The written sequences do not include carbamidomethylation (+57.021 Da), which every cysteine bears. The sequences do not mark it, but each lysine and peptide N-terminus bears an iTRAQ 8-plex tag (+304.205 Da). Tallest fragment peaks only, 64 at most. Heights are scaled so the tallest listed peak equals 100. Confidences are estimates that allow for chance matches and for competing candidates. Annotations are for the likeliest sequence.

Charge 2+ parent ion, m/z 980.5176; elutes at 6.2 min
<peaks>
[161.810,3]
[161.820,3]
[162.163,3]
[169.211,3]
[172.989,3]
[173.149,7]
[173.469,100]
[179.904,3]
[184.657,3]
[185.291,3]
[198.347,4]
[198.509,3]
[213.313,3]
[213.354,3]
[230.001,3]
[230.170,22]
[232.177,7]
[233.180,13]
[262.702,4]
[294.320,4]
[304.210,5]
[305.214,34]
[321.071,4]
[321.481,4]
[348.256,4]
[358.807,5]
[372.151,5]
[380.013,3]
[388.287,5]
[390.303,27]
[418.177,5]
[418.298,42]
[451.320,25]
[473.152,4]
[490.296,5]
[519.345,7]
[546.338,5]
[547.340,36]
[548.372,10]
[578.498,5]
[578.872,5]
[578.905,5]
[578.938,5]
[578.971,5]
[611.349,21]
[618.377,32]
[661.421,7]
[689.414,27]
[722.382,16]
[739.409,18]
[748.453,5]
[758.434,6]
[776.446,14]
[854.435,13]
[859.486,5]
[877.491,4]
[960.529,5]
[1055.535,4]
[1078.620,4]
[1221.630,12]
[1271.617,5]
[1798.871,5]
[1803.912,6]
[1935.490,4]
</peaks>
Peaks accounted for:
451.320  y1
611.349  y2
739.409  y3
854.435  y4
1271.617  y8
418.298  b1
547.340  b2
618.377  b3
689.414  b4
776.446  b5
877.491  b6
1221.630  b9
722.382  y3-NH3
758.434  b5-H2O
859.486  b6-H2O
960.529  b7-H2O
390.303  a1
519.345  a2
661.421  a4
748.453  a5
372.151  int(QDQ)
305.214  whole tag
Best match: IEAASTTQDQCK
Chance of being right: 0.99
Modifications: only the fixed ones | Formula: C67[13C]14H138N22[15N]2O29S | Explained intensity: 55% | Cleavages seen: 10 of 11 | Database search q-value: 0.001 | Measured neutral mass: 1959.021 Da | Residues whose order the peaks leave open: T7-Q8

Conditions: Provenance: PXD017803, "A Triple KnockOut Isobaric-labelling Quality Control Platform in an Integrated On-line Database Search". Species of origin: Saccharomyces cerevisiae. Proteins were proteolysed with trypsin. Spectra were acquired by HCD fragmentation.